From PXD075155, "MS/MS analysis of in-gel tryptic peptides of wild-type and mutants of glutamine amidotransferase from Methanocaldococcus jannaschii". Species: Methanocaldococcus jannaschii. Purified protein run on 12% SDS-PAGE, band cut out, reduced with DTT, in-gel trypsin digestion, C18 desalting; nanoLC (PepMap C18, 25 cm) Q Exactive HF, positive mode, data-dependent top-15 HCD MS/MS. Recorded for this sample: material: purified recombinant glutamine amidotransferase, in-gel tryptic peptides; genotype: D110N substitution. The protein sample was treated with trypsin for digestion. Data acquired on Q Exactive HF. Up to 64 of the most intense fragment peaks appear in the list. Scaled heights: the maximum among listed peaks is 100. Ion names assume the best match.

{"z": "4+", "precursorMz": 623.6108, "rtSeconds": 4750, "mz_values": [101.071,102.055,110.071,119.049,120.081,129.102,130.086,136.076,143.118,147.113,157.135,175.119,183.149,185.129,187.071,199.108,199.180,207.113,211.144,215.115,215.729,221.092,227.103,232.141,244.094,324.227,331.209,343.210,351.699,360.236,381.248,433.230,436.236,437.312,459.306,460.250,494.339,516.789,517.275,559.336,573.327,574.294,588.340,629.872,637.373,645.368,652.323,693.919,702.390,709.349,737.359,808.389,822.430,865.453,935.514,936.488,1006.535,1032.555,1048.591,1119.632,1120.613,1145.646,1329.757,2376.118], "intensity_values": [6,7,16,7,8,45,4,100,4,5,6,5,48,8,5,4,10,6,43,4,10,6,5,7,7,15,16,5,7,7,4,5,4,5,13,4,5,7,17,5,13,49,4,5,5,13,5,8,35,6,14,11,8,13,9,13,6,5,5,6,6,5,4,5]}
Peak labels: -
Match: not identified
Precursor neutral mass: 2490.414 Da